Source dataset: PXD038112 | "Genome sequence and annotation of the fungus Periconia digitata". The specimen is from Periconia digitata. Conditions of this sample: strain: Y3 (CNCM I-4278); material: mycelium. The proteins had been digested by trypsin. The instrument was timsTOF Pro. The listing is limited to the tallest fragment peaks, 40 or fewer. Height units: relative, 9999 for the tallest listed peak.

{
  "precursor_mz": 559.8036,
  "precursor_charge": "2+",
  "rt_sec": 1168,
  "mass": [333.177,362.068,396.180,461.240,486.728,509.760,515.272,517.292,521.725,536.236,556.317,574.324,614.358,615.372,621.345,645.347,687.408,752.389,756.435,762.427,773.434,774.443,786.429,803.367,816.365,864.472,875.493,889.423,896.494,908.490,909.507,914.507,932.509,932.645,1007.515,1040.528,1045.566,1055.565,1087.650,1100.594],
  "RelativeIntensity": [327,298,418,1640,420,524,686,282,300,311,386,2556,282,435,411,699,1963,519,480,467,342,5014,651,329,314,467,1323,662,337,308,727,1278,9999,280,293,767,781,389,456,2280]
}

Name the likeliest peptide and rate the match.
SVGTSILQTGR
Confidence: firm

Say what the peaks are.
y4+ = 461.240; y5-H2O+ = 556.317; y5+ = 574.324; y6+ = 687.408; y7-H2O+ = 756.435; y7+ = 774.443; b8+ = 786.429; y8+ = 875.493; y9-H2O+ = 914.507; y9+ = 932.509

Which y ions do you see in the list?
y4, y5, y6, y7, y8 and y9.

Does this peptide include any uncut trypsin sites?
Count: 0.

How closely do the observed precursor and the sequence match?
The error is -14.7 ppm relative to the theoretical m/z of 559.8118.